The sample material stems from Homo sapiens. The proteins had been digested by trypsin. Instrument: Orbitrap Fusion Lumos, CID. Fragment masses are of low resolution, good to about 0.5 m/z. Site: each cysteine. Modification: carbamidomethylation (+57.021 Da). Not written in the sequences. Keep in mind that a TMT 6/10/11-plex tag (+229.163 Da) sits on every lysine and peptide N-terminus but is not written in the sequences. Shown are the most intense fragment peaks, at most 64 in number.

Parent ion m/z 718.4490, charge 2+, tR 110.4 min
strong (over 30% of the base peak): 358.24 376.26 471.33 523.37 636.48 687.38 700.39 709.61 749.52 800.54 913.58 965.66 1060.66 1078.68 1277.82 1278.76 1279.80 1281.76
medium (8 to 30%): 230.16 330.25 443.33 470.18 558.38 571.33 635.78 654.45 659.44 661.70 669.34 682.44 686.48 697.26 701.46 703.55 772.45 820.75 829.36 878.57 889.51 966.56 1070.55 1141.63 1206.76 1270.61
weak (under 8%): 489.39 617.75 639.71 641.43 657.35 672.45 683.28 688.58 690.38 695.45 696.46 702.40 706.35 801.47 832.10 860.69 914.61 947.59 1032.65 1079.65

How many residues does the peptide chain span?
It contains 8 residues.

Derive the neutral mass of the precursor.
Taking the proton mass 1.00728 off the m/z and then multiplying by 2 gives 1434.883 Da.

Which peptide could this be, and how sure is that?
1. QISELLFK (0.99)

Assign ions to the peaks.
mz,ion
330.25,a1
358.24,b1
376.26,y1
443.33,a2
471.33,b2
523.37,y2
558.38,b3
636.48,y3
659.44,a4
669.34,b4-H2O
687.38,b4
709.61,precursor-H2O^2+
749.52,y4
772.45,a5
800.54,b5
801.47,b5 iso1
860.69,y5-H2O
878.57,y5
913.58,b6
914.61,b6 iso1
947.59,y6-H2O
965.66,y6
966.56,y6 iso1
1032.65,a7
1060.66,b7
1078.68,y7
1079.65,y7 iso1